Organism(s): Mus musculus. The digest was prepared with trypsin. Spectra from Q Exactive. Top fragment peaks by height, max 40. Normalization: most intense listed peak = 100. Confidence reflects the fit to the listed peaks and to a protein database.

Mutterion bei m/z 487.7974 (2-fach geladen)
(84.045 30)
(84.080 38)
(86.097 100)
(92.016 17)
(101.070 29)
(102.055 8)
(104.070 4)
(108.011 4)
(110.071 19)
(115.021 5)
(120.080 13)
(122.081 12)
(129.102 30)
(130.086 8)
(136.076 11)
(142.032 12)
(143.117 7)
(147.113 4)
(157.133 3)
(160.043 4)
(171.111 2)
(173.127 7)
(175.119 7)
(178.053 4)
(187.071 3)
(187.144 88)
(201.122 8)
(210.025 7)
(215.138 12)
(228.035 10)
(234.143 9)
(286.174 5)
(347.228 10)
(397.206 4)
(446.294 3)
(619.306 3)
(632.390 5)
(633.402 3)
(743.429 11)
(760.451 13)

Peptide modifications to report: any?
No modifications to list.

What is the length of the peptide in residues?
Peptide length = 9 residues.

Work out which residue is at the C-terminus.
It is lysine (K).

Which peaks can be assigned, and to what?
147.113 y1, 234.143 y2, 347.228 y3, 446.294 y4, 632.390 y6, 760.451 y7, 215.138 b2, 129.102 y1-H2O, 130.086 y1-NH3, 743.429 y7-NH3, 187.144 a2, 173.127 int LS-CO, 201.122 int LS, 286.174 int SVV, 84.045 immonium Q-NH3, 84.080 immonium K-NH3, 86.097 immonium L/I, 101.070 immonium Q

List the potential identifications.
TLQSVVLSK [99%]